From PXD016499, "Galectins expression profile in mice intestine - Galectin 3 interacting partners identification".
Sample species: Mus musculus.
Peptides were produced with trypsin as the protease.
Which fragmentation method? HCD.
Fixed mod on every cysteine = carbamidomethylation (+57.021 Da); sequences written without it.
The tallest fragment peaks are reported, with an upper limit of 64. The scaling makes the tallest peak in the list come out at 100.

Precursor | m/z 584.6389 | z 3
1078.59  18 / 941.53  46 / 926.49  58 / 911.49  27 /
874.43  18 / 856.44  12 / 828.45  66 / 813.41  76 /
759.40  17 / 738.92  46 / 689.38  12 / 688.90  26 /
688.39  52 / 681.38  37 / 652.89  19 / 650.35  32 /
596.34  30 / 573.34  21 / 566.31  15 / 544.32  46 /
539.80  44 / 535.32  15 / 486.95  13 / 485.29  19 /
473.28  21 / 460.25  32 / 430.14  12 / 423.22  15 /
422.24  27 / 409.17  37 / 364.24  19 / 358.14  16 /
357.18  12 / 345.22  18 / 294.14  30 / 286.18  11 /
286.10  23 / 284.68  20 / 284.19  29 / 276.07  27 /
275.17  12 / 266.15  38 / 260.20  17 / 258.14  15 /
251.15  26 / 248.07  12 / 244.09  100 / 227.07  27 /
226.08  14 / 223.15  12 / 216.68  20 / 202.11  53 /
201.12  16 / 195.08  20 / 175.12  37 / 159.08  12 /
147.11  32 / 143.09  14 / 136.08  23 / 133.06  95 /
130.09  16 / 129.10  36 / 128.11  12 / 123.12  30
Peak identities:
y1 +R 175.12
y4 +AVQ 473.28
y5 +A 544.32
y6 +H 681.38
y7 +F 828.45
y8 +L 941.53
y9 +H 1078.59
y9^2 539.80
y10^2 +L 596.34
y11^2 +L 652.89
y13^2 +TA 738.92
b2 +DC 276.07
b4-18 430.14
a2 248.07
internal TAL 286.18
internal LLH 364.24
Peptide call: DCTALLHLFHAAVQR
How sure: very high
Other candidates: none found
Elemental formula: C77H122N24O21S | Calculated monoisotopic mass: 1750.8937 Da | Mass error: +0.7 ppm | Intensity explained: 27% | Cleavages seen: 10 of 14 | From protein: FAD synthase (Flad1, Q8R123) | Position in protein: 313-327 | Species: Mus musculus | Observed mass: 1750.895 Da | Residues whose order the peaks leave open: D1-C2, T3-A4, A12-Q14
Apparently also in the isolation window: DQIYDIFQK, 2+, precursor 585.30. Ions: y1 147.11, b2 244.09, y2 275.17, b3 357.18, y3 422.24, y4 535.32, y5 650.35, y6 813.41, y7 926.49